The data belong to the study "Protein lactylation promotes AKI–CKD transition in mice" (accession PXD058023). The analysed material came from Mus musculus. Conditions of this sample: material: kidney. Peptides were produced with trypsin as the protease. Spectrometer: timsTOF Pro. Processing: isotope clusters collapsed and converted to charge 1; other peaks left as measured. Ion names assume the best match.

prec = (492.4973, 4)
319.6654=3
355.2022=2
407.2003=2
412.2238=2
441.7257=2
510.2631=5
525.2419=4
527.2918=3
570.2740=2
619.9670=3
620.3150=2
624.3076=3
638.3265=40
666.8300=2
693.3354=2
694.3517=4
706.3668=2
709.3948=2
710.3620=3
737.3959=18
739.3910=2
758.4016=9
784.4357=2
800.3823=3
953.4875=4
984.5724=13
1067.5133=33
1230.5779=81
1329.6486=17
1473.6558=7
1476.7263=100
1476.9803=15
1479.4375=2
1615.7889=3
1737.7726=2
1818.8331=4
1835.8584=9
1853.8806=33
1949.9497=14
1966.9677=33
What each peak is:
412.2238	y5 2+
1067.5133	y7 +DE
1230.5779	y8 +Y
1329.6486	y9 +V
1615.7889	y12 +TGQ
1853.8806	y14 +TH
510.2631	b5
638.3265	b6 +Q
319.6654	b6 2+
737.3959	b7 +V
1835.8584	y14-H2O
620.3150	b6-H2O
441.7257	b8-H2O 2+
1966.9677	precursor
Sequences that fit:
- ITHTGQVYDEK(hib)DYRR [70%]
- something unlisted [30%]